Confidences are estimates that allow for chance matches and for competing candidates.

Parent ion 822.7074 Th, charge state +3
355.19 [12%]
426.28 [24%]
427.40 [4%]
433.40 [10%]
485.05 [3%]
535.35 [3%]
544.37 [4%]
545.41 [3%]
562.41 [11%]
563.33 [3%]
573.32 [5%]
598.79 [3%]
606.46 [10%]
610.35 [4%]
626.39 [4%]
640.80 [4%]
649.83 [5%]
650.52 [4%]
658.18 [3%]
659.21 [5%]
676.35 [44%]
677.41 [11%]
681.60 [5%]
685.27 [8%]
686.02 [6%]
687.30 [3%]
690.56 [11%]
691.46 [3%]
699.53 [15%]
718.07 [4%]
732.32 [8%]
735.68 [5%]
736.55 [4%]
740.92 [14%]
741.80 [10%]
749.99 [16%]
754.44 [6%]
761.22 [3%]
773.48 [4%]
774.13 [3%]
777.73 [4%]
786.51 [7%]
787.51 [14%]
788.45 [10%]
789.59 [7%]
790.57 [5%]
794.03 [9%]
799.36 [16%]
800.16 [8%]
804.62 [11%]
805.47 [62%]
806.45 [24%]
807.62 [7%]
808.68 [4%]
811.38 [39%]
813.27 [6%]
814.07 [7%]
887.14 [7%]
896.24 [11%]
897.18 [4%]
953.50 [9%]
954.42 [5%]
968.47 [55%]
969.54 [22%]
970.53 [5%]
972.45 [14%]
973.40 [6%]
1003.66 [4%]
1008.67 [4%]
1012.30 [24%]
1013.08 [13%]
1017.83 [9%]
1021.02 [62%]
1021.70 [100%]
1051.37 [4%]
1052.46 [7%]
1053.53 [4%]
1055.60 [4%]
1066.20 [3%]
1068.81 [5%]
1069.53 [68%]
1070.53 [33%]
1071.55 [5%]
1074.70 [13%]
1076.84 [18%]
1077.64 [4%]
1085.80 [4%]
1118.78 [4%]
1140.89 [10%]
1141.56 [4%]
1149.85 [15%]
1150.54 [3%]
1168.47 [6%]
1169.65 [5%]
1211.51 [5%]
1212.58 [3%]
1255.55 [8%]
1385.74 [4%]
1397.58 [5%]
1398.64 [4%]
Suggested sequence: APEQPSSQKEESVTYENENSGR
Estimated confidence: 99%
Mods: none; Molecular formula: C100H156N30O43; Mass error: +2.5 ppm; Share of listed intensity explained: 54%; Protein: V-SNARE coiled-coil homology domain-containing protein (A0A8W8MY86); Species: Magallana gigas
Fragment matches: 1069.53 -> y(9), 1021.02 -> y(18)^2, 805.47 -> y(7), 968.47 -> y(8), 676.35 -> y(6), 1070.53 -> y(9) isotope, 426.28 -> b(4), 806.45 -> y(7) isotope, 969.54 -> y(8) isotope, 799.36 -> y(21)^3, 749.99 -> b(14)^2, 1149.85 -> y(20)^2, 699.53 -> b(13)^2, 972.45 -> y(17)^2, 740.92 -> b(14)-H2O^2, 1074.70 -> b(19)^2, 677.41 -> y(6) isotope, 690.56 -> b(13)-H2O^2, 896.24 -> b(16)^2, 562.41 -> y(5), 606.46 -> b(11)^2, 433.40 -> y(4), 953.50 -> b(9), 1017.83 -> b(18)^2, 1255.55 -> y(11), 1052.46 -> y(9)-NH3, 649.83 -> b(12)^2, 954.42 -> b(9) isotope, 610.35 -> b(6), 1053.53 -> y(9)-NH3 isotope, 427.40 -> b(4) isotope, 1150.54 -> y(10)-H2O, 563.33 -> y(5) isotope

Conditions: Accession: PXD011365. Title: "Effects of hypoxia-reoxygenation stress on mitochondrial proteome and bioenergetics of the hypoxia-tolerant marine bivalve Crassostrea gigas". The sample material stems from Magallana gigas. Experimental condition: material: gill mitochondria. The peptides come from proteins digested with trypsin. Fragmented by CID. Fragment masses are of low resolution, good to about 0.5 m/z.